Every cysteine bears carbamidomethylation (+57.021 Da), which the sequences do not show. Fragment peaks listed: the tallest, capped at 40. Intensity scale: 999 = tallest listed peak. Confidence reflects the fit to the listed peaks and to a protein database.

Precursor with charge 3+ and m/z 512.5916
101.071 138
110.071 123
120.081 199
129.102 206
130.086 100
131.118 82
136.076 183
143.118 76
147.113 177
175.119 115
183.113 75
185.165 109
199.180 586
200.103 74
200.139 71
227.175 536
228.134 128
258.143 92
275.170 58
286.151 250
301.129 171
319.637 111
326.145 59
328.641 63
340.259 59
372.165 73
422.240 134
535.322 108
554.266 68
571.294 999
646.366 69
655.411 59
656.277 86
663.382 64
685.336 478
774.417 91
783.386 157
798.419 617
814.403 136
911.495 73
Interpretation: YHANTSAQQLFQK - 99%
Formula: C68H102N20O21 | Error: +0.1 ppm | Share of listed intensity explained: 29% | Cleavages seen: 7 of 12 | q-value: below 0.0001 | Protein's organism: Mus musculus | Order taken from the database: Y1-H2, N4-Q8
Ion assignments: Q immonium (101.07), H immonium (110.07), F immonium (120.08), y1-18 (129.10), y1-17 (130.09), Y immonium (136.08), y1 (147.11), y2-17 (258.14), y2 (275.17), b2 (301.13), b6-18^2 (328.64), b3 (372.17), y3 (422.24), y4 (535.32), b6-18 (656.28), y5 (663.38), y6-17 (774.42)

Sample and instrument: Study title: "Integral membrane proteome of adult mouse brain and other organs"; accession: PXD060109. The sample was obtained from Mus musculus. Conditions of this sample: genotype: wild type; material: lung; extract: integral membrane fraction (carbonate-extracted); time: adult. The proteins underwent trypsin digestion.